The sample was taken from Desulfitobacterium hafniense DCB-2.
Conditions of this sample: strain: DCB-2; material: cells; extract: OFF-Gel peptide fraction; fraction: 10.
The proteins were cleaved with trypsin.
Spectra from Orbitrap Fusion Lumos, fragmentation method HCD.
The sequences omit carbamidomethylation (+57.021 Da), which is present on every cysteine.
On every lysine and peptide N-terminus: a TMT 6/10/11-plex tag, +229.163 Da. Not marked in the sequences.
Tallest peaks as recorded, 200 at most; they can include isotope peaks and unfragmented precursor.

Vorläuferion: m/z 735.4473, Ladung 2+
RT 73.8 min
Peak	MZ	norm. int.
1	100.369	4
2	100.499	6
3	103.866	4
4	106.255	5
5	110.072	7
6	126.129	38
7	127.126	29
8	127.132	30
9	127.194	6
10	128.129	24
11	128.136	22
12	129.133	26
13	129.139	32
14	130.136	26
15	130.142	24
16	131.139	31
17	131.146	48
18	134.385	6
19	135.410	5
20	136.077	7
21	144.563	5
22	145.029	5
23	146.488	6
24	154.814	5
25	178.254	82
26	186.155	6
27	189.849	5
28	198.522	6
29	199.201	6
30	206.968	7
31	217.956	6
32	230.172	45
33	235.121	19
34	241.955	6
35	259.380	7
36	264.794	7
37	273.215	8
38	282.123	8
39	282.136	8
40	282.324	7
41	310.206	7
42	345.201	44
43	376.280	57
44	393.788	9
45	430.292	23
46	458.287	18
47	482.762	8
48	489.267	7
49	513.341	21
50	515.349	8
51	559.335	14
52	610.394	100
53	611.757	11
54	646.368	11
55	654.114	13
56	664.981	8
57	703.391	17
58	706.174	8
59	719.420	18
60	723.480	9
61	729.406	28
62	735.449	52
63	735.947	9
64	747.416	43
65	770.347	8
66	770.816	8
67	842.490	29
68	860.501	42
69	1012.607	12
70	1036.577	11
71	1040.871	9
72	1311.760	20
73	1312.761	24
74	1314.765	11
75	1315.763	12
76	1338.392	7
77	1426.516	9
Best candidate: DITSTLPHK
Assignment confidence: 0.99
Modifications: only the fixed ones | Molecular formula: C60[13C]8H114N14[15N]2O19 | Source protein: ABC transporter related (Dhaf_4922, B8G0I0) | Protein positions: 64-72 | Measured neutral mass: 1468.880 Da | Order not shown by the fragments: none
Ion assignments: 110.072 [immonium H] | 126.129 [reporter] | 127.126 [reporter] | 127.132 [reporter] | 128.129 [reporter] | 128.136 [reporter] | 129.133 [reporter] | 129.139 [reporter] | 130.136 [reporter] | 130.142 [reporter] | 131.139 [reporter] | 131.146 [reporter] | 230.172 [intact tag] | 235.121 [PH internal] | 345.201 [b1] | 376.280 [y1] | 430.292 [a2] | 458.287 [b2] | 513.341 [y2] | 559.335 [b3] | 610.394 [y3] | 646.368 [b4] | 719.420 [a5] | 723.480 [y4] | 729.406 [b5-18] | 735.449 [parent(2+)] | 735.947 [parent(2+) iso1] | 747.416 [b5] | 842.490 [b6-18] | 860.501 [b6] | 1012.607 [y7]